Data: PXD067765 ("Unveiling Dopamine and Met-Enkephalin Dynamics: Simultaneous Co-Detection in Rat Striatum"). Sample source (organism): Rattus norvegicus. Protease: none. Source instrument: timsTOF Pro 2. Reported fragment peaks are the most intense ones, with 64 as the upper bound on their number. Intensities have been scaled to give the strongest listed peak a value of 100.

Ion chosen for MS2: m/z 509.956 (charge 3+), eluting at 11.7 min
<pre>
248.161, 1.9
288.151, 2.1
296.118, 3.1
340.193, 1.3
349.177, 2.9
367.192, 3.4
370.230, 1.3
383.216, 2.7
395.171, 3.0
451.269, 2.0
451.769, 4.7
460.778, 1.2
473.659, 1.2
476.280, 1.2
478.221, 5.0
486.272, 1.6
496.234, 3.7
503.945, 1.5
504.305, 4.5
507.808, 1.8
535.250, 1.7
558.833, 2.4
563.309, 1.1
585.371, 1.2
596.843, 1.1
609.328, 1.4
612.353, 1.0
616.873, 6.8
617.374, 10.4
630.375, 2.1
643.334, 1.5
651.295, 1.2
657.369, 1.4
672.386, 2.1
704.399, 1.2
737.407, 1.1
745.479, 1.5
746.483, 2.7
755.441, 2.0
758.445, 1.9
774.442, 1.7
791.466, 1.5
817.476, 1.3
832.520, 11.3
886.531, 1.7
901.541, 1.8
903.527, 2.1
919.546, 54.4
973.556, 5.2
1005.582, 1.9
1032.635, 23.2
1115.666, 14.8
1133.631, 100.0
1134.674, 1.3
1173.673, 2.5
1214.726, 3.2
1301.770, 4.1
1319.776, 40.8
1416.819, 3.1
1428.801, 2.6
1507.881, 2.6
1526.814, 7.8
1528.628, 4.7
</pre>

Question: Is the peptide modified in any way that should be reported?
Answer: Yes, list cyclisation to pyroglutamate on the N-terminus.

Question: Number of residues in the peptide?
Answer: 14 residues in total.

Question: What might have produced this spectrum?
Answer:
#1 (pyro)-QPSVTISSKIQKTK (0.99)

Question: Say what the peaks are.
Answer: 248.161 is y2, 288.151 is int(SVT), 296.118 is b3, 451.269 is y8-H2O++, 451.769 is y8-NH3++, 478.221 is b5-H2O, 496.234 is b5, 503.945 is precursor-H2O+++, 504.305 is y4, 507.808 is y9-H2O++, 558.833 is y10-NH3++, 609.328 is b6, 616.873 is y11++, 617.374 is y5, 745.479 is y6, 832.520 is y7, 901.541 is y8-H2O, 919.546 is y8, 1032.635 is y9, 1115.666 is y10-H2O, 1133.631 is y10, 1214.726 is y11-H2O, 1301.770 is y12-H2O, 1319.776 is y12, 1416.819 is y13

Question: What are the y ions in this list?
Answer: y2, y4, y5, y6, y7, y8, y9, y10, y11, y12 and y13.

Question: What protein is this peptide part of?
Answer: Neurofilament medium polypeptide (Nefm, P12839), residues 427 to 440.

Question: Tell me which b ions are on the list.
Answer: b3, b5 and b6.